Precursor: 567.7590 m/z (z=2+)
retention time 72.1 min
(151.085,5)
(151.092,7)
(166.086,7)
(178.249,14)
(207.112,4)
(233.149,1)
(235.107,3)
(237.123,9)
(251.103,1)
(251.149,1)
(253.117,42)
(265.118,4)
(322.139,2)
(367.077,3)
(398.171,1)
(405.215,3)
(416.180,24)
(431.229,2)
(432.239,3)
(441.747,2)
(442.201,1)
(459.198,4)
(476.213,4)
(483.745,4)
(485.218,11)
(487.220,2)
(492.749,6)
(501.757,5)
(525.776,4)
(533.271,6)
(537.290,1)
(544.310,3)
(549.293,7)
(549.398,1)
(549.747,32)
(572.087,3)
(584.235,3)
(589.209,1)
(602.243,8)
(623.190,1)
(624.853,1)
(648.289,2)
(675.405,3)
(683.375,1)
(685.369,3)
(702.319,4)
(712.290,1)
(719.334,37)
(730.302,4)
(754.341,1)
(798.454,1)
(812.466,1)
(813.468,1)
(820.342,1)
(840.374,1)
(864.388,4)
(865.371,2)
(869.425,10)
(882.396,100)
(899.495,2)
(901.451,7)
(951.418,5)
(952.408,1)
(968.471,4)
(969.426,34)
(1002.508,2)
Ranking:
- QYLQDAYSF | 0.99
Mods: none | Explained intensity: 60% | Bonds covered: 6 of 8 | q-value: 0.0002 | Stretches of unproven order: Q1-L3
Labelled peaks:
166.086  y1+
253.117  y2+
416.180  y3+
487.220  y4+
602.243  y5+
730.302  y6+
405.215  b3+
533.271  b4+
719.334  b6+
882.396  b7+
969.426  b8+
235.107  y2-H2O+
398.171  y3-H2O+
584.235  y5-H2O+
712.290  y6-H2O+
864.388  b7-H2O+
865.371  b7-NH3+
951.418  b8-H2O+
952.408  b8-NH3+
251.103  YS internal
Probable co-eluting peptide: TYGEIFEKF (2+, m/z 567.28): b2+ 265.118, b3+ 322.139, y5+ 683.375, b7+ 840.374, b8+ 968.471

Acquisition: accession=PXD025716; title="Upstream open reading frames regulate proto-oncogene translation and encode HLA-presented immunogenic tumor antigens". Organism: Homo sapiens. Recorded for this sample: material: CD34-enriched hematopoietic progenitor cells from mobilized blood; clinical group: benign (no hematological malignancy); extract: HLA class I peptides (W6/32 immunoaffinity); method: nano-LC-MS/MS, Orbitrap Fusion Lumos, CID, positive. The peptides went into the measurement without being digested by a protease. Fragmented using CID.